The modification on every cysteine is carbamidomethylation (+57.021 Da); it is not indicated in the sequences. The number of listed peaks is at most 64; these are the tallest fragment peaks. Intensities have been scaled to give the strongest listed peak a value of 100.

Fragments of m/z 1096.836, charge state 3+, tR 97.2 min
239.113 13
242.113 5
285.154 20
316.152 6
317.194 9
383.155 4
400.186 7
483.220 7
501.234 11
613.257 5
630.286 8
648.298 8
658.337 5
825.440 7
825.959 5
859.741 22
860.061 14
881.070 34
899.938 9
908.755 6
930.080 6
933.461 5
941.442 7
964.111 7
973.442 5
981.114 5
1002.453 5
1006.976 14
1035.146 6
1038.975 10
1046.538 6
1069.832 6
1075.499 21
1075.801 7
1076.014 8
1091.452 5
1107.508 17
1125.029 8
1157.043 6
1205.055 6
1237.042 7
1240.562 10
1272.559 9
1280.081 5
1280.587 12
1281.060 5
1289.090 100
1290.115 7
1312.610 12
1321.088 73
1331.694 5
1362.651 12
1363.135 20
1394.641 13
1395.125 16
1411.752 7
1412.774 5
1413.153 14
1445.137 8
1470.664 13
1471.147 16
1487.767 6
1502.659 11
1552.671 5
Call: ANVDTFPACVHMM(+15.99)SNEREHLSSEALEAAR, favoured / ANVDTFPACVHM(+15.99)MSNEREHLSSEALEAAR, outside chance
Same sequence; the site is what is uncertain.
Protein: Large ribosomal subunit protein uL16 (rpl-10L, Q09533); Position in protein: 41-69; Neutral mass: 3287.486 Da
Ion assignments for the first candidate: 285.154 b(3), 316.152 int(VDT), 317.194 y(3), 383.155 b(4)-NH3, 400.186 b(4), 483.220 b(5)-H2O, 501.234 b(5), 630.286 b(6)-H2O, 648.298 b(6), 899.938 y(16)^2+, 933.461 y(9), 973.442 y(17)^2+, 1006.976 y(18)-CH4SO^2+, 1035.146 y(27)^3+, 1038.975 y(18)^2+, 1046.538 y(10), 1075.499 b(10), 1107.508 y(19)^2+, 1157.043 y(20)^2+, 1205.055 y(21)-CH4SO^2+, 1237.042 y(21)^2+, 1272.559 y(22)^2+, 1312.610 y(23)-NH3^2+, 1321.088 y(23)^2+, 1394.641 y(24)^2+, 1413.153 b(25)-H2O^2+, 1445.137 y(25)^2+, 1470.664 y(26)-CH4SO^2+, 1502.659 y(26)^2+

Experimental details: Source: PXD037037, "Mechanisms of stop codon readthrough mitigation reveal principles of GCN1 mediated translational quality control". Organisms in this study: Caenorhabditis elegans and Homo sapiens. Digestion enzyme: trypsin. The peptide ions were fragmented by HCD; the mass spectrometer was Q Exactive HF.